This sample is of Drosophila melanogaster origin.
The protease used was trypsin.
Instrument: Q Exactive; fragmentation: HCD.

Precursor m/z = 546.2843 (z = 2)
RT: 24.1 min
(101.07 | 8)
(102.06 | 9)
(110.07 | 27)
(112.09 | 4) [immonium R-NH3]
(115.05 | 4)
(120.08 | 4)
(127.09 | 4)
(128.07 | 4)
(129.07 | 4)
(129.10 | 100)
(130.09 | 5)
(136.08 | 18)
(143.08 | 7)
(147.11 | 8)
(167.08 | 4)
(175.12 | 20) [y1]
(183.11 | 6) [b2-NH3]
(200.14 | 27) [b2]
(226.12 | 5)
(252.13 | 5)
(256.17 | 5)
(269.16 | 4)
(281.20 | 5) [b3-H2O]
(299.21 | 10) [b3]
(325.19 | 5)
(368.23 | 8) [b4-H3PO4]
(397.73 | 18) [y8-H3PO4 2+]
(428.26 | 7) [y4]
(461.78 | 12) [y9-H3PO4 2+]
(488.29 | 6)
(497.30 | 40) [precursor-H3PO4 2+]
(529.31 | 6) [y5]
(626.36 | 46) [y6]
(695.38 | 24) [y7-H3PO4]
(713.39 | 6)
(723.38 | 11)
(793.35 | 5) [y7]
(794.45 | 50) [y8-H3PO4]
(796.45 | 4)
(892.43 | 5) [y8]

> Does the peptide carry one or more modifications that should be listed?
Yes; phosphorylation on S4.

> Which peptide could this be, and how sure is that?
AKVS(+79.97)PTGPVR [99%]

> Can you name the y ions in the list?
y1, y4, y5, y6, y7 and y8.

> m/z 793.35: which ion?
You are looking at y7 at m/z 793.35, which corresponds to the last 7 residues (SPTGPVR), charge 1+.